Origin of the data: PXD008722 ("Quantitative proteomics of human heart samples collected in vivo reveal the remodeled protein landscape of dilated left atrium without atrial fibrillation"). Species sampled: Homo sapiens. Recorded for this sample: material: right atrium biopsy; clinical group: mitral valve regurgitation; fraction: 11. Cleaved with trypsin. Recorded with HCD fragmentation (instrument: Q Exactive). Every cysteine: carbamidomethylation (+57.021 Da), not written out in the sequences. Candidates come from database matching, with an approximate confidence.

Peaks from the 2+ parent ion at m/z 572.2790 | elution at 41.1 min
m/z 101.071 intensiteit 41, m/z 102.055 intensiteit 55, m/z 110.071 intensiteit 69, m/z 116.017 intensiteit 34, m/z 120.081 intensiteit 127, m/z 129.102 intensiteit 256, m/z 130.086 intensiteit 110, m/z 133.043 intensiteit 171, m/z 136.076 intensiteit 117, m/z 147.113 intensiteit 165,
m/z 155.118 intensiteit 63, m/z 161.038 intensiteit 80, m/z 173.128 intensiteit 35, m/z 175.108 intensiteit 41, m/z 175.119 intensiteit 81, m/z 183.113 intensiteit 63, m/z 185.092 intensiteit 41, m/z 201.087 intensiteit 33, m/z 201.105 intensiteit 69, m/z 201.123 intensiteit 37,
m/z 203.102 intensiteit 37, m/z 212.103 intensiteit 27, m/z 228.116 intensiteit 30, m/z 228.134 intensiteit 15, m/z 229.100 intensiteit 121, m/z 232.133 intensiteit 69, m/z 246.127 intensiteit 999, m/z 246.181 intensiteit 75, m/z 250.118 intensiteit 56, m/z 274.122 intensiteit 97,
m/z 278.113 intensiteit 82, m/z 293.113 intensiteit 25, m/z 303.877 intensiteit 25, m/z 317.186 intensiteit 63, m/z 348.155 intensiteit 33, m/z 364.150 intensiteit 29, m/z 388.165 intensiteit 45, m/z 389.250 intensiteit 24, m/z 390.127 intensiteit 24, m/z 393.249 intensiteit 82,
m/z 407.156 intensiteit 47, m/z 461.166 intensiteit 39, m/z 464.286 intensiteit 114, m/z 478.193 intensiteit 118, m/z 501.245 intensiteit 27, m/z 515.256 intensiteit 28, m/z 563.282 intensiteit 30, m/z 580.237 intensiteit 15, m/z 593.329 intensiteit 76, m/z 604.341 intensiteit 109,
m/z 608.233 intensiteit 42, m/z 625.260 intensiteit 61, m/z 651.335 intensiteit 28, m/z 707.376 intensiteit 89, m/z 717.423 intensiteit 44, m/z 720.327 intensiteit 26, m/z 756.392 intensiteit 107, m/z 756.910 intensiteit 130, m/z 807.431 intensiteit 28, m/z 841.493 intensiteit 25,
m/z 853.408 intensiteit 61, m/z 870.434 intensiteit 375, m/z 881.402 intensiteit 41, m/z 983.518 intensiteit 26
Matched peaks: y1 +K at 147.113 | y2 +V at 246.181 | y3 +F at 393.249 | y4 +A at 464.286 | y5 +E at 593.329 | y6 +Y at 756.392 | y7 +N at 870.434 | y8 +I at 983.518 | b2 +CI at 274.122 | b3 +N at 388.165 | y1-H2O at 129.102 | y1-NH3 at 130.086 | y7-NH3 at 853.408 | a1 at 133.043 | a2 at 246.127 | internal EA at 201.087 | internal IN at 228.134 | internal NY-CO at 250.118 | internal NY at 278.113 | internal YE at 293.113 | internal EAF at 348.155 | internal YEA at 364.150 | internal NYE at 407.156 | internal NYEA at 478.193 | immonium E at 102.055 | immonium F at 120.081 | immonium Y at 136.076
Proposed peptides:
* CINYEAFVK [confident, 99%]
Modified residues: only the fixed ones
Elemental formula: C52H78N12O15S
Calculated monoisotopic mass: 1142.5430 Da
Precursor error: +0.4 ppm
Cleavages seen: 8 of 8
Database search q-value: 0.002
Peptide ends: one end was not made by the enzyme
Order not fixed by the main ion series: none